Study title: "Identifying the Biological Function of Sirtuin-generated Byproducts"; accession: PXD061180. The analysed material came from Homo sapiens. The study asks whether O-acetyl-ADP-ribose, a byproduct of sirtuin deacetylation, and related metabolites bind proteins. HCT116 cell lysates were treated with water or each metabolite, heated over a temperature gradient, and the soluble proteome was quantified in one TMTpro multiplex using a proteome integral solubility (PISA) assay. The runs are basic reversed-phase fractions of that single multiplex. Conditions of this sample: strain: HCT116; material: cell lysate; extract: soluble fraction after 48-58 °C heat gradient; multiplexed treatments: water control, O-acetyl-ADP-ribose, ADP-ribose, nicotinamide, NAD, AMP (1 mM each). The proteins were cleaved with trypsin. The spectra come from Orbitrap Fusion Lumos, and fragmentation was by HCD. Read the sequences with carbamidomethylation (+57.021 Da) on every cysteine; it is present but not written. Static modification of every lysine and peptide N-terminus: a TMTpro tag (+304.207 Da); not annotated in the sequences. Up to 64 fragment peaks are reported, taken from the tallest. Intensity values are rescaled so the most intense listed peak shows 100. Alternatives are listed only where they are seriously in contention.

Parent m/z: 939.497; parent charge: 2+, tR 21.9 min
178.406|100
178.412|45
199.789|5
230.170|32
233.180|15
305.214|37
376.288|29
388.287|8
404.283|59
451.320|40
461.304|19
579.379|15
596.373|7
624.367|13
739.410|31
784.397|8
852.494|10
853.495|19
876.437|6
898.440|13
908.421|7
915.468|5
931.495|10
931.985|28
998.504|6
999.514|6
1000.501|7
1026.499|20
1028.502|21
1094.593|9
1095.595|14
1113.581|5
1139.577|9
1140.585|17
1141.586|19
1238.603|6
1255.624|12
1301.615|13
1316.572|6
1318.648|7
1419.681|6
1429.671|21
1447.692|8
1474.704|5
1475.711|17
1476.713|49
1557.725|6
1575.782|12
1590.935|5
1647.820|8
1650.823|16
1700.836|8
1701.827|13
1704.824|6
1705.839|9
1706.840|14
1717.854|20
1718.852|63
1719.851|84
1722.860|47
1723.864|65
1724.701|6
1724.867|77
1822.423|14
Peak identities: 305.214 [tag ion]; 376.288 [a1]; 404.283 [b1]; 451.320 [y1]; 461.304 [b2]; 579.379 [y2]; 596.373 [a3]; 624.367 [b3]; 739.410 [y3]; 784.397 [b4]; 852.494 [y4]; 898.440 [b5]; 998.504 [a6]; 999.514 [a6 iso1]; 1026.499 [b6]; 1094.593 [y6]; 1139.577 [b7]; 1474.704 [y9]
Putative peptide: VGYCNQLCQK
Conf.: very high
Modifications: only the fixed ones | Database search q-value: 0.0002 | Protein match: Ubiquitin carboxyl-terminal hydrolase 19 (USP19, O94966) | Residues: 814-823 | Organism: Homo sapiens | Measured neutral mass: 1876.979 Da | Order taken from the database: none